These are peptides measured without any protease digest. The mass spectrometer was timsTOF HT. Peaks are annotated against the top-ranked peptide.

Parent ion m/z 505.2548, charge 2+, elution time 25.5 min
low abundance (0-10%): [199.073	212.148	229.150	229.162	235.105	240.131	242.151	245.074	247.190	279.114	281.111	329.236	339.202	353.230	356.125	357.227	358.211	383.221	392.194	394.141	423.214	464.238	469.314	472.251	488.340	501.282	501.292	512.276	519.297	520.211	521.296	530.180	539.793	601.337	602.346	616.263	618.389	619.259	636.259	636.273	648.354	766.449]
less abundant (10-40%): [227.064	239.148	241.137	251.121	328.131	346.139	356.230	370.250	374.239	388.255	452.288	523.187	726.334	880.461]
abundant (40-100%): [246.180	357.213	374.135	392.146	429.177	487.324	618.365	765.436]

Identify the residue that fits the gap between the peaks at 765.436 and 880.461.
The match is aspartate (D): gap 115.025, residue mass 115.027.

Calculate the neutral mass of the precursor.
Neutral mass = 2 × (m/z − 1.00728) = 1008.495 Da.

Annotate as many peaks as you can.
227.064 is b_2-H2O | 242.151 is int. IQ | 245.074 is b_2 | 246.180 is y_2 | 356.230 is y_3-H2O | 357.213 is y_3-NH3 | 374.135 is b_3-H2O | 374.239 is y_3 | 383.221 is y_6++ | 392.146 is b_3 | 394.141 is int. DFM | 469.314 is y_4-H2O | 487.324 is y_4 | 501.282 is int. MIQK | 523.187 is b_4 | 601.337 is y_5-NH3 | 618.365 is y_5 | 636.273 is b_5 | 765.436 is y_6 | 880.461 is y_7

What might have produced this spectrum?
EDFMIQKV [0.99]

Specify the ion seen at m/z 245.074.
m/z 245.074 = b_2; the first 2 residues (ED), charge 1+.

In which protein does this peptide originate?
Cytochrome P450 2A12 (Cyp2a12, P56593), residues 244 to 251 (shared; other genes: 1).

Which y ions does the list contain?
y2, y3, y4, y5, y6 and y7.

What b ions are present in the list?
b2, b3, b4 and b5.